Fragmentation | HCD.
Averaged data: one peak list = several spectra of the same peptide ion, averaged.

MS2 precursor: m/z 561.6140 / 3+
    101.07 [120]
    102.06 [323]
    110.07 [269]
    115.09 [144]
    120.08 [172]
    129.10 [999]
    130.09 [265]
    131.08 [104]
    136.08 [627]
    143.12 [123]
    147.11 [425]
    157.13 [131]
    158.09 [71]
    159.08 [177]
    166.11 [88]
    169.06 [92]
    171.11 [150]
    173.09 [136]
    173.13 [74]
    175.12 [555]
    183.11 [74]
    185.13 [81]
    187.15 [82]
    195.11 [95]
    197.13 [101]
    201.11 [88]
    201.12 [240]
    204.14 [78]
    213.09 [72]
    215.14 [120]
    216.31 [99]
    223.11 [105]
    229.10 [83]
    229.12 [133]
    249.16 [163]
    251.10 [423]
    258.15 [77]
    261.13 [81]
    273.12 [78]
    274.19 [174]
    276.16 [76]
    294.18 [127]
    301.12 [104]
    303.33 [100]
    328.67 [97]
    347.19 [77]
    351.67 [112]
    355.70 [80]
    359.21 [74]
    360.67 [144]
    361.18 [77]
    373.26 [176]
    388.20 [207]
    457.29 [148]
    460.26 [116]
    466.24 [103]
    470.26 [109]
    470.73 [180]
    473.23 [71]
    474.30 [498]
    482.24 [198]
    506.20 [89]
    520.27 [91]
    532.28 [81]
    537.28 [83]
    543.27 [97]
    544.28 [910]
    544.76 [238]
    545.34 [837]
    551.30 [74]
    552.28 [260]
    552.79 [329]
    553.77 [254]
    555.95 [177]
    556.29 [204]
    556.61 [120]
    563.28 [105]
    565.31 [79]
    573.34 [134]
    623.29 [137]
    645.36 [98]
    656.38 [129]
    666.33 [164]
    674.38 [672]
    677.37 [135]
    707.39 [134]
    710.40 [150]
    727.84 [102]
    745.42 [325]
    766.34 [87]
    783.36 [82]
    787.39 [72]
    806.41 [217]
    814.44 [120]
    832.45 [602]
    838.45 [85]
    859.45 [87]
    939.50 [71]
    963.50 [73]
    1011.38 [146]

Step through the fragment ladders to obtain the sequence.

Converting the precursor at m/z 561.6140 (3+) to neutral mass gives 1681.820 Da.

y series | from C-terminus | start H2O + H+ (19.018):
y1 175.12: +156.10 = R
y2 274.19: +99.07 = V
y3 373.26: +99.07 = V
y4 474.30: +101.04 = T
y5 545.34: +71.04 = A
y6 674.38: +129.04 = E
y7 745.42: +71.04 = A
y8 832.45: +87.03 = S
y9 963.50: +131.05 = M
MH+ exceeds the last y ion by 719.33, corresponding to an unassigned stretch

Partial sequence: <gap 719.33>MSAEATVVR.

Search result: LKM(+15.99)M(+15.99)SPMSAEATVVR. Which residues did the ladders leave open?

LKM(+15.99)M(+15.99)SP weighs 719.335, for the gap of 719.33.
Total: 1681.820 Da calculated, 1681.820 Da from the precursor.

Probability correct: 95%
Matched peaks:
175.12,y(1)
274.19,y(2)
373.26,y(3)
474.30,y(4)
545.34,y(5)
674.38,y(6)
745.42,y(7)
832.45,y(8)
963.50,y(9)
482.24,y(9)++
195.11,b(3)++
623.29,b(5)
360.67,b(6)++
158.09,y(1)-NH3
656.38,y(6)-H2O
814.44,y(8)-H2O
351.67,b(6)-H2O++
787.39,b(7)-CH4SO
102.06,imm E
361.18,b(6)++ M+1